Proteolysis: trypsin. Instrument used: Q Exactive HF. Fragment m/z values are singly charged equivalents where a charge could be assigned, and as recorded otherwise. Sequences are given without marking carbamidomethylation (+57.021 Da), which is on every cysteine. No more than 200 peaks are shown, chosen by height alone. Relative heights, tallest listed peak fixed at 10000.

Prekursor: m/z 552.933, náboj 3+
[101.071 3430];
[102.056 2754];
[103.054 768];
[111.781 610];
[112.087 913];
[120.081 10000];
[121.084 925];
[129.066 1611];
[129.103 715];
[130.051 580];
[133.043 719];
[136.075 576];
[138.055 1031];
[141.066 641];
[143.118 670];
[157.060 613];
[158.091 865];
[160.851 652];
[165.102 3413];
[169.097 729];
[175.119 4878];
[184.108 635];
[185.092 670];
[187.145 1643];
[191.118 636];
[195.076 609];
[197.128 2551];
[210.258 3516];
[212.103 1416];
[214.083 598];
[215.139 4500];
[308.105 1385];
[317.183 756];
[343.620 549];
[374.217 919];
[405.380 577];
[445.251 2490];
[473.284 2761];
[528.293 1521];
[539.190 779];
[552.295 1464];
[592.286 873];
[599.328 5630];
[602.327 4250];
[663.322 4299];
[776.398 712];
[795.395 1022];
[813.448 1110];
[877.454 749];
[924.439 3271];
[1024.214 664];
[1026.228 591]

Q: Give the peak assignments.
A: 175.119 -> y1+ +R | 374.217 -> y3+ +AQ | 445.251 -> y4+ +A | 592.286 -> y5+ +M[+15.9949] | 663.322 -> y6+ +A | 877.454 -> y8+ +TI | 308.105 -> b2+ +FC | 539.190 -> b5+ +SSG | 158.091 -> y1-NH3+ | 599.328 -> y6-CH4SO+ | 101.071 -> immonium Q | 112.087 -> immonium R-NH3 | 120.081 -> immonium F | 133.043 -> immonium C(cam) | 121.084 -> immonium F M+1

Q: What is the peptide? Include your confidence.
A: FCSSGLQTIAM[+15.9949]AAQR
Probability correct: 0.99

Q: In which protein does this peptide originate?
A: Acetyl-CoA C-acyltransferase (H16_A1528, Q0KBG1), residues 89 to 103.

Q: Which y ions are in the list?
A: y1, y3, y4, y5, y6 and y8.

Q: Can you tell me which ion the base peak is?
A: The signal at m/z 120.081 is annotated immonium F: the immonium ion of phenylalanine.